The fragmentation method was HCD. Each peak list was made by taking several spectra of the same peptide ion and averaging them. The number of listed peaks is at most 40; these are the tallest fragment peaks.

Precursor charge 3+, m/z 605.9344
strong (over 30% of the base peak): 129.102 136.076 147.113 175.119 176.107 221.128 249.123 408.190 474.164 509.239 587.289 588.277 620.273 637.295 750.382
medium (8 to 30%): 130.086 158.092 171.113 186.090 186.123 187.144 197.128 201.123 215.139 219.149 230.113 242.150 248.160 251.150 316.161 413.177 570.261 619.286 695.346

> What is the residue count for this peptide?
A total of 15 residues.

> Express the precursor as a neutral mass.
1814.781 Da [(m/z − 1.00728) × 3].

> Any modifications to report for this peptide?
Yes. Reportable: carbamidomethylation on C5 and carbamidomethylation on C13.

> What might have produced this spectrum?
#1 FTPTC(+57.02)DTNEIQTC(+57.02)TK | 99%

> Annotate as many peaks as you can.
[(129.102, "y1-H2O"), (130.086, "y1-NH3"), (147.113, "y1"), (221.128, "a2"), (248.160, "y2"), (249.123, "b2"), (408.190, "y3"), (474.164, "PTC(+57.02)D internal"), (509.239, "y4"), (619.286, "y5-H2O"), (620.273, "y5-NH3"), (637.295, "y5"), (750.382, "y6")]